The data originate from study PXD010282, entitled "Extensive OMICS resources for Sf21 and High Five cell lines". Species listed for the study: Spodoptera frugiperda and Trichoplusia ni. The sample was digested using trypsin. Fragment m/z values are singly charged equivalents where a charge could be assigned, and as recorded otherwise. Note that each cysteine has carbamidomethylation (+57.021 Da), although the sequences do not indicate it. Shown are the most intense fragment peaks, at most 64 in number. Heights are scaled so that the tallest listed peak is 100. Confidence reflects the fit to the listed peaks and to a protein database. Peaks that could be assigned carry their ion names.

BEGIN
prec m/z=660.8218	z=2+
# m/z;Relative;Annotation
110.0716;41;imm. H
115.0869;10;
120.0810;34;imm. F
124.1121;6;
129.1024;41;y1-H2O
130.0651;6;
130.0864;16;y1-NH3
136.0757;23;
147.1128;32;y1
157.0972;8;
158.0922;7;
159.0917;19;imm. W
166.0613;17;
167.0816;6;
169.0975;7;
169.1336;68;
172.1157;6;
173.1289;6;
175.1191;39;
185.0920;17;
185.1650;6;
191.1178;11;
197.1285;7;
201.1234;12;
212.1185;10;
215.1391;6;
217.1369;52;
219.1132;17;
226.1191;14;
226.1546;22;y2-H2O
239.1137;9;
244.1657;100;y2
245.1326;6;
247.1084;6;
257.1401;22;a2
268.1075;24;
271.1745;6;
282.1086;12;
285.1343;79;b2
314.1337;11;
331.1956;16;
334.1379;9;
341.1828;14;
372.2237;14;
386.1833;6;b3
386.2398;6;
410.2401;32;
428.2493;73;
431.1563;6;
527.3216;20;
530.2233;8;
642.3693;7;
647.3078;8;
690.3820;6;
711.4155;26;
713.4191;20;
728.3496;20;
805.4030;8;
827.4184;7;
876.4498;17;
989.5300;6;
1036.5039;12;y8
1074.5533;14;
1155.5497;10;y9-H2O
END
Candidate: FHTTQFEWPK
Confidence in the match: fairly high, 90%
Chemical formula: C64H85N15O16; Calculated mass: 1319.6299 Da; Error: -0.6 ppm; Bonds covered: 4 of 9; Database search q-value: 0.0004; Precursor neutral mass: 1319.629 Da